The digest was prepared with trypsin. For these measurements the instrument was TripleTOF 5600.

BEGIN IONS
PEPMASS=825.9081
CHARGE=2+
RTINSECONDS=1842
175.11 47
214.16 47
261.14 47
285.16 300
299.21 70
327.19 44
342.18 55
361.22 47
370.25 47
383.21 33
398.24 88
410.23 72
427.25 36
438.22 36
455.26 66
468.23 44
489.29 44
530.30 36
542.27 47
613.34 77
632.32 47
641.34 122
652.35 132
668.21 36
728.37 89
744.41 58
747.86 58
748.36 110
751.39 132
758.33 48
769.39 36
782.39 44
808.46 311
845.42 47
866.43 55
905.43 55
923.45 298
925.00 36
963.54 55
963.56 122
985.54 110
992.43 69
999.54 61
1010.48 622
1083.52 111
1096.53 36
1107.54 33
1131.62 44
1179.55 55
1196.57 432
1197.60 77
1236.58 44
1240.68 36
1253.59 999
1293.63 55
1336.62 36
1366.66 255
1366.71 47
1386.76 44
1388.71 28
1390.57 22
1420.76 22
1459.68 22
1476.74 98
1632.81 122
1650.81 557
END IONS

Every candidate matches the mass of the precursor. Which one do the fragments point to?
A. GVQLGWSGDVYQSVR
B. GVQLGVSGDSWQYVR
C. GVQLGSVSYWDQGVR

It is A, GVQLGWSGDVYQSVR.

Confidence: high, 99%
Ion assignments:
- b3, 285.16
- y3, 361.22
- b4, 398.24
- b5-NH3, 438.22
- b5, 455.26
- y4, 489.29
- a6, 613.34
- b6, 641.34
- y5, 652.35
- b7, 728.37
- y13++, 747.86
- y6, 751.39
- y7, 866.43
- y8-H2O, 905.43
- y8, 923.45
- y9, 1010.48
- y10-NH3, 1179.55
- y10, 1196.57
- y11-NH3, 1236.58
- y11, 1253.59
- y12, 1366.66
- b14-NH3, 1459.68
- b14, 1476.74
- p, 1650.81